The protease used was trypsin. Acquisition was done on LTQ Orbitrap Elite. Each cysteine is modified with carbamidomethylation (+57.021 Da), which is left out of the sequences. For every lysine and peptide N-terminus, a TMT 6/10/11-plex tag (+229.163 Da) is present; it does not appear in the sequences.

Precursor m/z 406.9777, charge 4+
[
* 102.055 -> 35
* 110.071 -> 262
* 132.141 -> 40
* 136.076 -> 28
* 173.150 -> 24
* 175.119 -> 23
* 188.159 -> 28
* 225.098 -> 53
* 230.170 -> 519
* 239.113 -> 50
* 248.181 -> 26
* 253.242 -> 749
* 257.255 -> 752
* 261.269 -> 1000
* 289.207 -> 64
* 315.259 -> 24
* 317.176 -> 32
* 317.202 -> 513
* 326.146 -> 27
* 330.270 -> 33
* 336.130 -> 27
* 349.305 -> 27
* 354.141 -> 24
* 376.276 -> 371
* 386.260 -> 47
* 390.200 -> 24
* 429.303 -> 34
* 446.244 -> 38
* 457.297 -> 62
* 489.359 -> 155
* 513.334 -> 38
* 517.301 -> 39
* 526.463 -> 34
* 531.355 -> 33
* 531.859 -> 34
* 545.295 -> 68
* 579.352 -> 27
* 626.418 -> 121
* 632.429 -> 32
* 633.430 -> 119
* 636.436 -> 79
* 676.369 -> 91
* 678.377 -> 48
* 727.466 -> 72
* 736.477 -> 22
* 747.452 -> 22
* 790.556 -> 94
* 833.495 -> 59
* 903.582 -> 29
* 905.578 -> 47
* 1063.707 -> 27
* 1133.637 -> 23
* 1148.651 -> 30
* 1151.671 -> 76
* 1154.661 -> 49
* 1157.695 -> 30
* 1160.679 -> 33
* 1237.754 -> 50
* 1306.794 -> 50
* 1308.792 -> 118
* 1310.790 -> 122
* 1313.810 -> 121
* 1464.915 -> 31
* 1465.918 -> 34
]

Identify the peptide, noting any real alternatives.
SPMESHTHIK
Confidence: 0.99

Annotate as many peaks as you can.
E immonium = 102.055, H immonium = 110.071, tag ion = 230.170, a1 = 289.207, b1 = 317.202, SHT internal = 326.146, ESH-H2O internal = 336.130, ESH internal = 354.141, y1 = 376.276, a2 = 386.260, y2 = 489.359, a3 = 517.301, b3 = 545.295, y3 = 626.418, y4 = 727.466

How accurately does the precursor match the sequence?
The error is +0.5 ppm, given a calculated m/z of 406.9775.

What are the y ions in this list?
y1, y2, y3 and y4.

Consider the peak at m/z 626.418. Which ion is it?
Ion: y3. m/z: 626.418. Corresponds to the last 3 residues (HIK), charge 1+.

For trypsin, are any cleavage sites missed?
It has none.